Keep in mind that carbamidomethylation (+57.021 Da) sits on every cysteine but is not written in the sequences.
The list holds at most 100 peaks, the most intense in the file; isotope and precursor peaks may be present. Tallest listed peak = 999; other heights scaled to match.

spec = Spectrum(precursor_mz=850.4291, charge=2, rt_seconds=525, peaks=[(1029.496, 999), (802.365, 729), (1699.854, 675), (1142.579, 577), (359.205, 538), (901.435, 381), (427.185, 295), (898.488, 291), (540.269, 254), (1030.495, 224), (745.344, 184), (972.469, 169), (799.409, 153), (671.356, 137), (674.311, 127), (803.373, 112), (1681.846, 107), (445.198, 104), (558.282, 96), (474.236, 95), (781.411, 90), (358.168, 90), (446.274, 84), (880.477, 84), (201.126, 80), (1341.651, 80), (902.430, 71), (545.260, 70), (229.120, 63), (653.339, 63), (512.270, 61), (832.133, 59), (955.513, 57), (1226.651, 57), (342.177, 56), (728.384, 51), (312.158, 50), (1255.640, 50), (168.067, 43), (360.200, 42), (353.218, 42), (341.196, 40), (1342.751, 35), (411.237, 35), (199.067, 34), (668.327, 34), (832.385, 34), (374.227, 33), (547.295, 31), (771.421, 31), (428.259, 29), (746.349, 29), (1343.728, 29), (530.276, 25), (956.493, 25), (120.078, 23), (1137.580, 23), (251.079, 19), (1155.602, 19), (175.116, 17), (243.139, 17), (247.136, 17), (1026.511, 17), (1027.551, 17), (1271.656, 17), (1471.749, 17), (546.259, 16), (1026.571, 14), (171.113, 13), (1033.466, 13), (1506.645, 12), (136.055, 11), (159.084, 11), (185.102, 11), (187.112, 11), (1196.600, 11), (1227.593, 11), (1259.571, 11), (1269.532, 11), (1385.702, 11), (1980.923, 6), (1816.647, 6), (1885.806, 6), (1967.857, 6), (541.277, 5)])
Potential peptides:
1. DIESILGAVGAEADPSR 99%
Formula: C71H118N20O28 | Error: +0.7 ppm | Share of listed intensity explained: 85% | Bond coverage: 14 of 16 | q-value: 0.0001 | Stretches of unproven order: D1-I2, P15-S16
What each peak is:
int LG 171.113
y1 175.116
a2 201.126
b2 229.120
y3-H2O 341.196
y3-NH3 342.177
b3 358.168
y3 359.205
b4-H2O 427.185
b4 445.198
y4 474.236
b5-H2O 540.269
b5-H2O iso1 541.277
y5 545.260
y5 iso1 546.259
b5 558.282
b6-H2O 653.339
b6 671.356
y6 674.311
b7 728.384
y7 745.344
y7 iso1 746.349
a8 771.421
b8-H2O 781.411
b8 799.409
y8 802.365
y8 iso1 803.373
b9-H2O 880.477
b9 898.488
y9 901.435
b10 955.513
y10 972.469
y11 1029.496
y11 iso1 1030.495
b12-H2O 1137.580
y12 1142.579
b12 1155.602
y13 1255.640
b14 1341.651
y15 1471.749
p 1699.854

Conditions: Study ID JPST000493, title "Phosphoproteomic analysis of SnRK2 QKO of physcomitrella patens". Conditions of this sample: organism: Physcomitrella patens. The digestion used trypsin. Instrument used: TripleTOF 5600.